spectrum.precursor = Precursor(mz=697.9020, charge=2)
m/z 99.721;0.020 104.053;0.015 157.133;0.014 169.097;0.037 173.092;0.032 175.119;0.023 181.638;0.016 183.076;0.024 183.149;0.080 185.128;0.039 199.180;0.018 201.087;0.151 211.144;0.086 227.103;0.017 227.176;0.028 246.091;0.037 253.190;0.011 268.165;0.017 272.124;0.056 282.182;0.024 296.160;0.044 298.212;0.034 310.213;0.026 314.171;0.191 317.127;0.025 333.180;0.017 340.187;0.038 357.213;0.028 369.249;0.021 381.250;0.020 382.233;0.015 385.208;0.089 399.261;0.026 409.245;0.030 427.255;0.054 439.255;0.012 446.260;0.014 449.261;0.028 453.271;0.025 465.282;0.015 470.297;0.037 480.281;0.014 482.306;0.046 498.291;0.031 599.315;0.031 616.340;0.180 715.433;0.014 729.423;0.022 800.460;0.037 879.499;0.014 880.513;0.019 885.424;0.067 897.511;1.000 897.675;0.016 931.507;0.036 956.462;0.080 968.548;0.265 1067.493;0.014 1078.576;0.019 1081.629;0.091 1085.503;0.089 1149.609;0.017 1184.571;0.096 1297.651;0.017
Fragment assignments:
* 175.119 = y1 +R
* 616.340 = y6
* 729.423 = y7 +I
* 800.460 = y8 +A
* 897.511 = y9 +P
* 449.261 = y9++
* 968.548 = y10 +A
* 1081.629 = y11 +L
* 201.087 = b2 +EA
* 314.171 = b3 +L
* 427.255 = b4 +L
* 498.291 = b5 +A
* 599.315 = y6-NH3
* 879.499 = y9-H2O
* 183.076 = b2-H2O
* 296.160 = b3-H2O
* 409.245 = b4-H2O
* 480.281 = b5-H2O
* 173.092 = a2
* 399.261 = a4
* 470.297 = a5
* 157.133 = int(AL-CO)
* 169.097 = int(AP)
* 183.149 = int(IP-CO)
* 185.128 = int(AL)
* 199.180 = int(LL-CO)
* 211.144 = int(IP)
* 227.176 = int(LL)
* 282.182 = int(LAP)
* 298.212 = int(ALL)
* 369.249 = int(ALLA)
Possible peptides:
1. EALLAPAIPSVSAR (confident, 99%)
Modifications: none | Calculated monoisotopic mass: 1393.7929 Da | Backbone bonds with an ion: 8 of 13 | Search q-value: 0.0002 | Source protein: Dicarboxylate transporter 1, chloroplastic (DIT1, Q9LXV3) | Observed mass: 1393.789 Da | Specificity: one end was not made by the enzyme | Order taken from the database: E1-A2, P9-A13

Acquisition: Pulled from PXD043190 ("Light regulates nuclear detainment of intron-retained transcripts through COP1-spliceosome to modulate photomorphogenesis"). Organism: Arabidopsis thaliana. Sample details: genotype: DCS2 overexpression (YFP tag); treatment: immunoprecipitation bait DCS2 (YFP tag). Enzyme used for proteolysis: trypsin. Measured on Orbitrap Fusion (HCD).